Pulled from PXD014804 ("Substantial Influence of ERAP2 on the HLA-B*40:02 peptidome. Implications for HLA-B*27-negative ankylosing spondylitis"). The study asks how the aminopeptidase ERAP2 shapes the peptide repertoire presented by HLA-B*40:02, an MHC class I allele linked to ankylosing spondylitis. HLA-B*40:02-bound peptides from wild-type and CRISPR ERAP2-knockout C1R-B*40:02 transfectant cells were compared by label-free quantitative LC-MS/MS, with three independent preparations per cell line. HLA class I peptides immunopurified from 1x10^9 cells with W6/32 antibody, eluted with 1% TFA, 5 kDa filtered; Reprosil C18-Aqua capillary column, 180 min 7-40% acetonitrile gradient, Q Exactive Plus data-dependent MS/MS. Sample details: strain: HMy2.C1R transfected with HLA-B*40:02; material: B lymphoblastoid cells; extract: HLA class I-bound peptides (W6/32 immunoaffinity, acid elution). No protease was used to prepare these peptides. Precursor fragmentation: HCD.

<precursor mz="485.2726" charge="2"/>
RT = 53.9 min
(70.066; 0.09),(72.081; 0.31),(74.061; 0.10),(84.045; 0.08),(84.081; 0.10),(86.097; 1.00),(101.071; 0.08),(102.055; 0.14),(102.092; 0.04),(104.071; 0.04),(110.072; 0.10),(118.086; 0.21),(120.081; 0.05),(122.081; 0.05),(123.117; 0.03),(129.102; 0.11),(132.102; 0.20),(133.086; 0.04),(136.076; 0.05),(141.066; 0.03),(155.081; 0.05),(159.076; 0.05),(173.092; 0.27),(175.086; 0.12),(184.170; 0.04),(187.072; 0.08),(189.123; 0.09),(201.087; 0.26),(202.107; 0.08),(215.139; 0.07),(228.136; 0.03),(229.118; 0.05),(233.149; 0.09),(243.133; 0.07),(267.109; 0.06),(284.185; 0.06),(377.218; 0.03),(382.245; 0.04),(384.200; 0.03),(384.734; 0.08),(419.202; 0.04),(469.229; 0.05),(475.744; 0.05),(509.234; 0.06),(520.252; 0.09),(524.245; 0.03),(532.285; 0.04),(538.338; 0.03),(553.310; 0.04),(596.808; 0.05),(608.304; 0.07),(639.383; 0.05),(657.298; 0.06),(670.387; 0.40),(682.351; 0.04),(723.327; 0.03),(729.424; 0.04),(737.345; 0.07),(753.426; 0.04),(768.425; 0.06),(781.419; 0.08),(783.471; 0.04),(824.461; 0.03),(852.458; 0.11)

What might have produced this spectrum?
ADIPREVAV [99%]

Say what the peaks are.
70.066 [imm. P], 72.081 [imm. V], 84.045 [imm. E-H2O], 86.097 [imm. L/I], 102.055 [imm. E], 118.086 [y1], 159.076 [a2], 187.072 [b2], 189.123 [y2], 229.118 [internal DI], 553.310 [b5], 670.387 [y6], 682.351 [b6], 753.426 [a7], 781.419 [b7], 783.471 [y7], 824.461 [a8], 852.458 [b8]
Apparently also in the isolation window: AEETGVHII, 2+, precursor 484.76. Ions: 132.102 [y1], 201.087 [b2], 382.245 [y3], 538.338 [y5], 639.383 [y6], 768.425 [y7]